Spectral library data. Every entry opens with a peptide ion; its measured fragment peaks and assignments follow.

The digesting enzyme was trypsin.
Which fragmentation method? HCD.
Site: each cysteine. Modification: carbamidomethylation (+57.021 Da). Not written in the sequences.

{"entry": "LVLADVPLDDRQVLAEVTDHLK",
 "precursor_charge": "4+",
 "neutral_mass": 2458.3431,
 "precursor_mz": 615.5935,
 "ions": [[147.112,6,"y1"],[157.134,28,"internal-LA-CO"],[159.092,11],[183.149,5],[185.129,22,"internal-LA"],[185.165,72,"a2"],[187.108,18],[213.159,43,"b2"],[251.150,8,"internal-HL"],[256.145,12],[258.144,8],[272.176,6],[284.140,20],[286.141,5,"internal-ADV"],[300.155,58,"internal-LAD"],[326.244,6,"b3"],[346.210,8],[371.229,17],[397.256,16,"y3"],[398.719,5],[399.223,11,"internal-VLAD"],[412.718,8],[417.244,10],[512.253,5],[516.312,8],[569.298,6],[613.331,16,"y5"],[659.324,6],[687.373,5],[704.906,5,"y12++"],[705.404,6,"y12++ M+1"],[712.400,13,"y6"],[721.865,5],[725.360,6,"internal-PLDDRQ"],[726.872,5],[727.378,5],[751.383,7],[751.880,10],[762.414,15,"y13++"],[772.398,8],[781.402,9],[795.399,9],[818.416,6],[819.927,12,"y14++"],[824.431,11],[841.444,13,"y7"],[851.942,6],[852.440,10],[876.466,10,"y15++"],[912.480,19,"y8"],[915.987,10,"y16-H2O++"],[916.494,13,"y16-NH3++"],[924.994,100,"y16++"],[937.515,6],[939.485,5],[974.537,9,"b18++"],[1008.548,5,"y9-NH3"],[1025.568,6,"y9"],[1032.043,14,"b19++"],[1067.564,11,"y19++"],[1068.042,8],[1137.591,10],[1222.640,6],[1452.726,15]]}
Estimated confidence: confident

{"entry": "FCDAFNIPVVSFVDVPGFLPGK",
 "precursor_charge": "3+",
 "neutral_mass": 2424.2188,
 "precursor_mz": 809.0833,
 "ions": [[147.113,11,"y1"],[155.081,11,"internal-PG"],[165.102,6],[169.097,6],[169.133,22,"internal-PV-CO"],[186.123,19,"y2-H2O"],[197.128,23,"internal-PV"],[204.134,13,"y2"],[207.112,10,"internal-SF-CO"],[214.118,8],[218.149,6],[235.107,12,"internal-SF"],[262.118,6,"internal-FN"],[274.155,6],[283.176,6,"y3-H2O"],[296.196,16,"internal-PVV"],[301.187,100,"y3"],[302.150,29,"internal-PGF"],[308.106,10,"b2"],[347.102,6,"internal-CDA"],[358.210,4,"y7++"],[362.171,6,"internal-FVD"],[365.219,14],[383.230,8,"internal-PVVS"],[387.239,17],[414.271,16,"y4"],[415.232,15,"internal-PGFL"],[423.132,11,"b3"],[431.194,6],[448.180,6,"internal-DAFN"],[449.204,8,"internal-SFVD"],[483.216,9],[494.169,12,"b4"],[530.268,3],[548.272,8],[561.266,8],[629.345,3],[641.240,8,"b5"],[704.271,3],[710.261,6],[715.413,85,"y7"],[721.299,9],[738.259,9,"b6-NH3"],[744.387,15],[745.401,5],[755.281,17,"b6"],[802.426,10],[814.488,12,"y8"],[823.350,7],[832.341,6],[840.369,7,"a7"],[851.338,20,"b7-NH3"],[868.363,53,"b7"],[870.375,8],[901.502,5],[929.512,19,"y9"],[972.539,3],[973.531,3],[1028.576,15,"y10"],[1064.488,8,"b9"],[1087.569,12],[1175.647,8,"y11"],[1262.679,11,"y12"],[1362.756,5]]}
Estimated confidence: confident

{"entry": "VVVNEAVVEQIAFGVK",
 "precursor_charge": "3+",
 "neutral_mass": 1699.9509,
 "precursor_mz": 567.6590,
 "ions": [[143.118,32,"internal-AV-CO"],[147.113,56,"y1"],[157.133,7,"internal-IA-CO"],[171.113,7,"internal-AV"],[171.149,65,"a2"],[175.119,7],[185.128,17,"internal-IA"],[199.144,49,"b2"],[201.123,72,"internal-VE-CO"],[214.118,19,"internal-VN"],[229.118,31,"internal-VE"],[240.098,21,"internal-EQ-H2O"],[244.092,31,"internal-NE"],[246.180,8,"y2"],[258.108,10,"internal-EQ"],[260.197,7],[270.180,9,"internal-AVV"],[276.134,19,"internal-AFG"],[288.203,7],[298.212,11,"b3"],[300.159,8],[303.202,50,"y3"],[313.186,10,"internal-VVN"],[315.130,48,"internal-NEA"],[343.163,24,"internal-VNE"],[347.210,7],[353.183,10],[357.178,11,"internal-VEQ"],[369.177,7],[397.169,32],[412.170,10],[414.198,60,"internal-VNEA"],[442.233,19,"internal-VVNE"],[450.271,71,"y4"],[486.269,8],[496.243,26],[498.292,7],[510.341,7],[513.266,61],[521.308,100,"y5"],[521.380,7],[541.299,39,"b5"],[584.338,7,"a6"],[595.309,38,"b6-NH3"],[612.335,85,"b6"],[625.369,28],[634.392,75,"y6"],[694.378,20,"b7-NH3"],[695.370,9],[711.399,47,"b7"],[724.436,29],[745.433,33],[762.454,63,"y7"],[763.316,10],[856.464,9],[873.488,10,"y8-H2O"],[874.476,7],[876.399,7],[887.439,28],[888.428,10],[891.491,75,"y8"],[990.560,51,"y9"],[1089.630,10,"y10"],[1748.753,7]]}
Estimated confidence: confident